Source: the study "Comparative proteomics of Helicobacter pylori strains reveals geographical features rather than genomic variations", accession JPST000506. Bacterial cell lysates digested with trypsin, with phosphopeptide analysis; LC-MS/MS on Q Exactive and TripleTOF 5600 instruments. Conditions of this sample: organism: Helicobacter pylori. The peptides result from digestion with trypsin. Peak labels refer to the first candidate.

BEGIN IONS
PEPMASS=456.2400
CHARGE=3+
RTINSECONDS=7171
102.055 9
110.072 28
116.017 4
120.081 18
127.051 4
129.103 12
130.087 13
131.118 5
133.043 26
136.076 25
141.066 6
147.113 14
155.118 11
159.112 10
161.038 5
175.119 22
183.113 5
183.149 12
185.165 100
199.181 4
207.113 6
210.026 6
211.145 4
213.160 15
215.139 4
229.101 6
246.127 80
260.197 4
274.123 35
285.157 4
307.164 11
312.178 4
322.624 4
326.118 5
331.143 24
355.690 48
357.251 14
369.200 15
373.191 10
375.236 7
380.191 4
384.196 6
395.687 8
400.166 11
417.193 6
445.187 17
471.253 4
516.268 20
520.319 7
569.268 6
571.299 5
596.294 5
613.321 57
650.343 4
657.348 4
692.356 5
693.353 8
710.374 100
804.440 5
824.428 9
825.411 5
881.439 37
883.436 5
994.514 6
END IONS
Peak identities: y1 +R (175.119) | y2 +H (312.178) | y3 +G (369.200) | y4 +F (516.268) | y5 +P (613.321) | y5²⁺ (307.164) | y6 +P (710.374) | y6²⁺ (355.690) | y8 +GN (881.439) | y9 +L (994.514) | b2 +VI (213.160) | b3 +C(+57.02) (373.191) | y5-NH3 (596.294) | y6-NH3 (693.353) | y10-NH3²⁺ (569.268) | a2 (185.165) | int IC(+57.02)-CO (246.127) | int IC(+57.02) (274.123) | int LGN (285.157) | int C(+57.02)LG (331.143) | int C(+57.02)LGN (445.187) | imm H (110.072) | imm F (120.081) | imm C(cam) (133.043)
Likeliest peptide: VIC(+57.02)LGNPPFGHR (0.99)
PTMs: carbamidomethylation on C3 | Error: +0.4 ppm | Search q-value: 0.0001 | Neutral mass: 1365.698 Da